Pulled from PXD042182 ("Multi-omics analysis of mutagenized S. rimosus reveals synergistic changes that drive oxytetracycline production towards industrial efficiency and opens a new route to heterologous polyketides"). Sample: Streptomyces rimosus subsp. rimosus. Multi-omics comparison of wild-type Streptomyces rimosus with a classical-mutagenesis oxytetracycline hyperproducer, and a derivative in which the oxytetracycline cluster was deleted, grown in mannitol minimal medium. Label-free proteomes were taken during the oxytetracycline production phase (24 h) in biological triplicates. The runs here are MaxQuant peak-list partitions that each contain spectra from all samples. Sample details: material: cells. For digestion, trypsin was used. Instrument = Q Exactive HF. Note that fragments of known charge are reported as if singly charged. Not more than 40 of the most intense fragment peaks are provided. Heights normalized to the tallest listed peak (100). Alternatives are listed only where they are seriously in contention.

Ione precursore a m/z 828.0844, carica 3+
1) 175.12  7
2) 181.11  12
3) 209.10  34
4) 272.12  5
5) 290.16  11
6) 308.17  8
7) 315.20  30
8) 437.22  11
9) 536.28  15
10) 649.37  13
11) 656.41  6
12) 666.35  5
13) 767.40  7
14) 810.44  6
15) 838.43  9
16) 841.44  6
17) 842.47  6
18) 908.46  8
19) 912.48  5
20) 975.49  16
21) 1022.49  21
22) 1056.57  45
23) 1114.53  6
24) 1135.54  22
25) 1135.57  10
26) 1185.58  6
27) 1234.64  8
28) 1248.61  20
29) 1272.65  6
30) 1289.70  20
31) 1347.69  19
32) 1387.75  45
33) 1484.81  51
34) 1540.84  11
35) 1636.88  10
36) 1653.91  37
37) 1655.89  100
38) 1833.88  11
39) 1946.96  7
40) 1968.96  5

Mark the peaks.
181.11 -> a2 | 209.10 -> b2 | 290.16 -> y5²⁺ | 308.17 -> b3 | 315.20 -> y3 | 437.22 -> b4 | 536.28 -> b5 | 649.37 -> b6 | 666.35 -> y6 | 767.40 -> y7 | 838.43 -> y8 | 908.46 -> b9 | 975.49 -> y9 | 1022.49 -> b10 | 1135.57 -> b11 | 1234.64 -> b12 | 1248.61 -> y11 | 1347.69 -> y12 | 1833.88 -> y17 | 1946.96 -> y18

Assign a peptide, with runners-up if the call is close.
HAVEVLGSDNIVLC(+57.02)HATSTYPAK
Certainty: very high